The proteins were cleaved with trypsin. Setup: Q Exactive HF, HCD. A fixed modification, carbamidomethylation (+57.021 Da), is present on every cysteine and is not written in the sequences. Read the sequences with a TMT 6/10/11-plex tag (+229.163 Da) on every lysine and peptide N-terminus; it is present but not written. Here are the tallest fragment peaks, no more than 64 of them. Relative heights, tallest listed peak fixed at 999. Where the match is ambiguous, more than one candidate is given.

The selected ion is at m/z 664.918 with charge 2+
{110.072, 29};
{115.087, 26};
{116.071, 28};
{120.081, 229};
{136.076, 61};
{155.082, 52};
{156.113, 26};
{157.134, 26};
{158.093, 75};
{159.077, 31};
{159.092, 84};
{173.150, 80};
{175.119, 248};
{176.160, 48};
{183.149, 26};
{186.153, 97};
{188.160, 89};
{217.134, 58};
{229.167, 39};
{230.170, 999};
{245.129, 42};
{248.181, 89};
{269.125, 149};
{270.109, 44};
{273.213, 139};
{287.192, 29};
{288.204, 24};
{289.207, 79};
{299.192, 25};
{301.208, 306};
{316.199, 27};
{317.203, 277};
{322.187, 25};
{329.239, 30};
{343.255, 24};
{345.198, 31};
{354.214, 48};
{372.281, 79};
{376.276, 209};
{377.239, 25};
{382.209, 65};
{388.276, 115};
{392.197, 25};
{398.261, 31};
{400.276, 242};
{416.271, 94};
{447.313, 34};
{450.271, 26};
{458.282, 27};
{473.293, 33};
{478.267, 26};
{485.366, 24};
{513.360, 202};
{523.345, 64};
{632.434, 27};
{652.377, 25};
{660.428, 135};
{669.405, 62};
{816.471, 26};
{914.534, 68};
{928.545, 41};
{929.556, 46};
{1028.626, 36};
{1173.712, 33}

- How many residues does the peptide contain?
  10 residues.

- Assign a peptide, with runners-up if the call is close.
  {"AVLFPGNLLR": "99%"}

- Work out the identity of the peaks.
  120.081 → F immonium
158.093 → y1-NH3
175.119 → y1
230.170 → intact tag
269.125 → internal-PGN
273.213 → a1
288.204 → y2
301.208 → b1
372.281 → a2
382.209 → internal-PGNL
400.276 → b2
485.366 → a3
513.360 → b3
632.434 → a4
652.377 → y6-NH3
660.428 → b4
669.405 → y6
816.471 → y7
928.545 → b7
929.556 → y8
1028.626 → y9

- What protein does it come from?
  PRA1 family protein (EMIHUDRAFT_109179, R1DTG1), residues 56 to 65.

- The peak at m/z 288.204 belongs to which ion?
  The m/z 288.204 peak is y2, meaning the last 2 residues (LR), charge 1+.

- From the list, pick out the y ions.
  y1, y2, y6, y7, y8 and y9.